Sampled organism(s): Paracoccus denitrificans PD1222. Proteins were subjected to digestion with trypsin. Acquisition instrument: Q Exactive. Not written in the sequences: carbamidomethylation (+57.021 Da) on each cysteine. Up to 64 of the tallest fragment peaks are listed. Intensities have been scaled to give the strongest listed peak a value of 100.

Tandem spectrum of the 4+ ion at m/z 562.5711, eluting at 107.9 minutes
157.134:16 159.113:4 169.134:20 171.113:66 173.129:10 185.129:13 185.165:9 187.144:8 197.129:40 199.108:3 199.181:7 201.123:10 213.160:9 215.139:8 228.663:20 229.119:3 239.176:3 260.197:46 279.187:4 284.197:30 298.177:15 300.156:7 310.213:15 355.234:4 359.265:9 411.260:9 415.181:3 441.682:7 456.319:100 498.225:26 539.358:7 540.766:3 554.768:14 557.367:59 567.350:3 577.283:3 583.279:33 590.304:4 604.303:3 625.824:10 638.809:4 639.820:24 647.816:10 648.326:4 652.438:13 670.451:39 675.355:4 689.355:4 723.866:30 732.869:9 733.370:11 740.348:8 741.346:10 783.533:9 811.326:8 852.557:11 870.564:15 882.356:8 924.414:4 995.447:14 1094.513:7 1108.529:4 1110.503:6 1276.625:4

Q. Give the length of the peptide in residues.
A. The peptide is 21 residues long.

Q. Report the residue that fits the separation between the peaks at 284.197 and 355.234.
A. Here the gap is 71.037, a match for alanine (A) with its residue mass of 71.037.

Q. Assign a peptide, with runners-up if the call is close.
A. AVLADDKEAHDLVSLLTPVIK [0.99]

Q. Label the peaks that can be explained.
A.
internal LA-CO 157.134
internal PV-CO 169.134
b2 171.113
internal SL-CO 173.129
internal LA 185.129
internal VL-CO 185.165
internal LT-CO 187.144
internal PV 197.129
internal TP 199.108
internal SL 201.123
internal VL 213.160
internal LT 215.139
y4^2 228.663
internal DL 229.119
y2 260.197
y5^2 279.187
b3 284.197
internal TPV 298.177
internal LAD 300.156
internal PVI 310.213
b4 355.234
y3 359.265
internal LTPV 411.260
internal LADD 415.181
y4 456.319
y5-H2O 539.358
y5 557.367
b11^2 583.279
b12^2 639.820
y6-H2O 652.438
y6 670.451
b13^2 689.355
b14-H2O^2 723.866
b14^2 732.869
b14^2 M+1 733.370
y7 783.533
y8-H2O 852.557
y8 870.564

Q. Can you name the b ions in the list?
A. b2, b3, b4, b11, b12, b13 and b14.

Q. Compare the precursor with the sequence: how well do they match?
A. We calculate m/z 562.5703, so the error is +1.4 ppm.

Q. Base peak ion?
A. You are looking at y4 at m/z 456.319, which corresponds to the last 4 residues (PVIK), charge 1+.

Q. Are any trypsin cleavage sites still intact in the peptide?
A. 1 found, after K7.